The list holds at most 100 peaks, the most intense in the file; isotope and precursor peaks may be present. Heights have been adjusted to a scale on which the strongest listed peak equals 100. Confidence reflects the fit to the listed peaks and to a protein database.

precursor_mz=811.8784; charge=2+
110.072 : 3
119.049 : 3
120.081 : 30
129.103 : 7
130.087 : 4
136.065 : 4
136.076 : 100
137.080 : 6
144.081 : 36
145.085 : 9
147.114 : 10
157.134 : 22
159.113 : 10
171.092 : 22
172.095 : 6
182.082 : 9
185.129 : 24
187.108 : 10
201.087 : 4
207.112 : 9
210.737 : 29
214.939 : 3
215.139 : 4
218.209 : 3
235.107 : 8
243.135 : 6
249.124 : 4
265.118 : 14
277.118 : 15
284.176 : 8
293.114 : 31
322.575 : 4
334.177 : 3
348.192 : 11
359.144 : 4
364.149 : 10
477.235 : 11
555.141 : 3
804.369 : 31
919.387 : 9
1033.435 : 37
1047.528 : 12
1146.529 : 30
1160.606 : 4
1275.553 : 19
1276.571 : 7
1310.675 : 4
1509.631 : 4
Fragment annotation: 120.081 -> imm. F; 136.076 -> imm. Y; 137.080 -> imm. Y isotope; 157.134 -> a2; 182.082 -> y1; 185.129 -> b2; 207.112 -> internal-AY-CO; 215.139 -> internal-EI-CO; 235.107 -> internal-AY; 243.135 -> internal-EI; 265.118 -> internal-YE-CO; 293.114 -> internal-YE; 348.192 -> b3; 364.149 -> internal-AYE; 477.235 -> b4; 804.369 -> y6; 919.387 -> y7; 1033.435 -> y8; 1146.529 -> y9; 1275.553 -> y10
Putative peptide: LAYEINDFRDGFY (99%)
Formula: C76H103N17O23; Precursor error: +0.6 ppm; Matched intensity: 64%; Bond coverage: 7 of 12; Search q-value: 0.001; Taxon: Bacillus subtilis; Neutral mass: 1621.742 Da; Residues whose order the peaks leave open: L1-A2, F8-F12

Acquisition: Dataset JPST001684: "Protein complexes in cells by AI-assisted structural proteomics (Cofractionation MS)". Sample from Bacillus subtilis subsp. subtilis str. 168. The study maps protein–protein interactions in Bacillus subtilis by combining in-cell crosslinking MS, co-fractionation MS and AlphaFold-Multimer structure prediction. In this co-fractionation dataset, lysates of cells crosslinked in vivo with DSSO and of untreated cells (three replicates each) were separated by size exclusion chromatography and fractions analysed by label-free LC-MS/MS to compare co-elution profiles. Recorded for this sample: strain: 168. The protease used was trypsin. The spectra were recorded on Q Exactive.